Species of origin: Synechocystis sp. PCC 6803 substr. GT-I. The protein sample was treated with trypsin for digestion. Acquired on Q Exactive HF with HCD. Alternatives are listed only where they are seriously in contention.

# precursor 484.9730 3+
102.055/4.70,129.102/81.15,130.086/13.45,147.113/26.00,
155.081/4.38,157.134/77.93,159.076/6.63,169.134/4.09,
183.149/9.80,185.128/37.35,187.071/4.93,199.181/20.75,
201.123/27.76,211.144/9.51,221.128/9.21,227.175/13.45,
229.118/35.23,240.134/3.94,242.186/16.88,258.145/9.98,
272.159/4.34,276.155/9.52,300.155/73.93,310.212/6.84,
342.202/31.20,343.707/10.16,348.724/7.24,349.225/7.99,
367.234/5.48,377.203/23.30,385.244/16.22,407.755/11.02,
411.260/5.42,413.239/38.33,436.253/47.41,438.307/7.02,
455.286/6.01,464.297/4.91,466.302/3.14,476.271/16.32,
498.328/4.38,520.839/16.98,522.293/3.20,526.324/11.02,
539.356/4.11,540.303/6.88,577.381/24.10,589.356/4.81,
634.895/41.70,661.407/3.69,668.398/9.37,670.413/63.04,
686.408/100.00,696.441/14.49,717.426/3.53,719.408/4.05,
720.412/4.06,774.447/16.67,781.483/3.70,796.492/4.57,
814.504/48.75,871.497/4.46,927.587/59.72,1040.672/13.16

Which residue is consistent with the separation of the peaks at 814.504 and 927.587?
The step is 113.083; leucine or isoleucine (L/I) has residue mass 113.084 and matches it.

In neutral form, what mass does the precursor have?
Neutral mass = 3 × (m/z − 1.00728) = 1451.897 Da.

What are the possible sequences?
LADLIIKPIVTEK
Match confidence: 0.99

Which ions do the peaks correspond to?
686.41 = y(6), 129.10 = y(1)-H2O, 157.13 = a(2), 300.16 = b(3), 670.41 = y(12)^2, 927.59 = y(8), 814.50 = y(7), 634.90 = y(11)^2, 413.24 = b(4), 185.13 = b(2), 229.12 = internal-DL, 342.20 = internal-DLI, 201.12 = internal-VT, 147.11 = y(1), 577.38 = y(10)^2, 377.20 = y(3), 199.18 = internal-LI-CO, 520.84 = y(9)^2, 242.19 = internal-IK, 476.27 = y(4), 385.24 = a(4), 130.09 = y(1)-NH3, 227.18 = internal-LI, 1040.67 = y(9), 407.76 = y(7)^2, 526.32 = b(5), 343.71 = y(6)^2, 258.15 = y(2)-H2O, 183.15 = internal-PI-CO, 276.16 = y(2), 211.14 = internal-PI, 668.40 = y(6)-H2O, 438.31 = internal-KPIV, 540.30 = internal-PIVTE, 310.21 = internal-PIV, 159.08 = internal-AD-CO, 455.29 = internal-DLII, 411.26 = internal-PIVT, 187.07 = internal-AD, 464.30 = y(8)^2, 589.36 = y(5), 102.06 = immonium E, 796.49 = y(7)-H2O, 498.33 = a(5), 272.16 = a(3), 661.41 = y(12)-H2O^2